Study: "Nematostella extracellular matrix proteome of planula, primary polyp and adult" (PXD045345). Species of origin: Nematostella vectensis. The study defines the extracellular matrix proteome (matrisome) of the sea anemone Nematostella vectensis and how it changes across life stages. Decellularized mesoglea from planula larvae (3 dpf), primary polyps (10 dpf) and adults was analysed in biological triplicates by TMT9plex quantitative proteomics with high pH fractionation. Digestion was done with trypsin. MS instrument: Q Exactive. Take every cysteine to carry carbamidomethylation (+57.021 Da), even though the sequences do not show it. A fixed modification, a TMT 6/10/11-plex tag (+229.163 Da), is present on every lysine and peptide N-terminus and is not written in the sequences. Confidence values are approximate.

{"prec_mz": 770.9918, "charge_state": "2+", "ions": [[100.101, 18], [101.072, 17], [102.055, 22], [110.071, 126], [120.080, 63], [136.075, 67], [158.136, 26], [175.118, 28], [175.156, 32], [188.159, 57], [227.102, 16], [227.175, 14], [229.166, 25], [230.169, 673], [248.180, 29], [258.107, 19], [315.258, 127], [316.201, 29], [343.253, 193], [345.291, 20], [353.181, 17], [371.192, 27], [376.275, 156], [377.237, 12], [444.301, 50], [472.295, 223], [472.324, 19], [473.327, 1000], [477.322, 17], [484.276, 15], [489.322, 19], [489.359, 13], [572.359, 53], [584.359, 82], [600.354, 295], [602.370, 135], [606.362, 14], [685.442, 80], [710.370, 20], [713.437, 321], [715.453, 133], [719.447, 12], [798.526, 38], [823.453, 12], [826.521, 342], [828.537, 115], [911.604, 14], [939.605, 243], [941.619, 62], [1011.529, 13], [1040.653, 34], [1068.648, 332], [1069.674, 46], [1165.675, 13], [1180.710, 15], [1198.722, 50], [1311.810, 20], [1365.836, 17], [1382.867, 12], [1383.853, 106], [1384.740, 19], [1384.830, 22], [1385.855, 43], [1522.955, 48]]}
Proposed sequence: LEQLLLEPK
Estimated probability: 0.99
Other possibilities: n/a
Chemical formula: C66[13C]8H127N13[15N]2O19
Bond coverage: 8 of 8
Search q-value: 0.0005
Species: Nematostella vectensis
Order taken from the database: none
Annotated peaks: 376.28: y1+, 473.33: y2+, 602.37: y3+, 715.45: y4+, 828.54: y5+, 941.62: y6+, 1069.67: y7+, 1198.72: y8+, 343.25: b1+, 472.30: b2+, 600.35: b3+, 713.44: b4+, 826.52: b5+, 939.61: b6+, 1068.65: b7+, 584.36: y3-H2O+, 1180.71: y8-H2O+, 315.26: a1+, 444.30: a2+, 572.36: a3+, 685.44: a4+, 798.53: a5+, 911.60: a6+, 1040.65: a7+, 227.10: int. EP, 227.18: int. LL, 258.11: int. EQ, 353.18: int. EQL-H2O, 371.19: int. EQL, 484.28: int. EQLL, 101.07: imm Q, 102.06: imm E, 230.17: cleaved tag